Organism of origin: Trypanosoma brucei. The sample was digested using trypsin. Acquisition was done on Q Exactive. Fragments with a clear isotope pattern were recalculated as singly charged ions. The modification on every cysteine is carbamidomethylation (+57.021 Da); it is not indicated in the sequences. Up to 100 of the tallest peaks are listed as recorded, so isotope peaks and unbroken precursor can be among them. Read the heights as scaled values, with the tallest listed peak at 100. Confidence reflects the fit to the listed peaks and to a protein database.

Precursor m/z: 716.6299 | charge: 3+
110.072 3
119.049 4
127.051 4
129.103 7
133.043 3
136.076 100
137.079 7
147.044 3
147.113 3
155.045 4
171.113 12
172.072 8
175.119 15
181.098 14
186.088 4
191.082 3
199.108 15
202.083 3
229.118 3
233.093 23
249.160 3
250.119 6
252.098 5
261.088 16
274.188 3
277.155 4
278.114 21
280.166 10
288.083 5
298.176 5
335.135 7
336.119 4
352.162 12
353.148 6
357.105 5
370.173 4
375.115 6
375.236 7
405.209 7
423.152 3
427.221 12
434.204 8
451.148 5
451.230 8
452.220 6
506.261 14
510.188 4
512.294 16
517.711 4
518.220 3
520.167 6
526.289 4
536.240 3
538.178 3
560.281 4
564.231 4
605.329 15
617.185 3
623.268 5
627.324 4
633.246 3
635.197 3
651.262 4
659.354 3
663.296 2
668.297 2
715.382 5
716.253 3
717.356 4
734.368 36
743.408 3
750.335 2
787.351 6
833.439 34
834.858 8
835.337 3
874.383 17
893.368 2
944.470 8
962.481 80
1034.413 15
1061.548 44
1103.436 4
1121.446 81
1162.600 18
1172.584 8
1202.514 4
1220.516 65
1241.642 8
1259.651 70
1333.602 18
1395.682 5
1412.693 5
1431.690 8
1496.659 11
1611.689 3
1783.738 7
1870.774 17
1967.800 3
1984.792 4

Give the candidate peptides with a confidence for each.
YNSN(+0.98)GDYIVSCSCDHTVR, almost certain, 98%

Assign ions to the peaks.
175.119 y1, 274.188 y2, 375.236 y3, 512.294 y4, 627.324 y5, 787.351 y6, 874.383 y7, 1034.413 y8, 517.711 y8(2+), 1121.446 y9, 1220.516 y10, 1333.602 y11, 1496.659 y12, 1611.689 y13, 834.858 y14(2+), 1783.738 y15, 1870.774 y16, 278.114 b2, 1103.436 y9-H2O, 1202.514 y10-H2O, 1967.800 y17-NH3, 261.088 b2-NH3, 520.167 b5-NH3, 635.197 b6-NH3, 250.119 a2, 202.083 int. NS, 249.160 int. YI-CO, 277.155 int. YI, 288.083 int. N(+0.98)GD, 336.119 int. GDY, 375.115 int. SN(+0.98)GD, 451.148 int. N(+0.98)GDY, 110.072 immonium H, 133.043 immonium C(cam), 136.076 immonium Y, 137.079 immonium Y isotope

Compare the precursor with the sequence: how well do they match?
The error is -0.3 ppm relative to the theoretical m/z of 716.6301.

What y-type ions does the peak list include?
y1, y2, y3, y4, y5, y6, y7, y8, y9, y10, y11, y12, y13, y14, y15 and y16.

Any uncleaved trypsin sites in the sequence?
The peptide contains none.

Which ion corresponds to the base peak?
Identity of m/z 136.076: immonium Y - the immonium ion of tyrosine.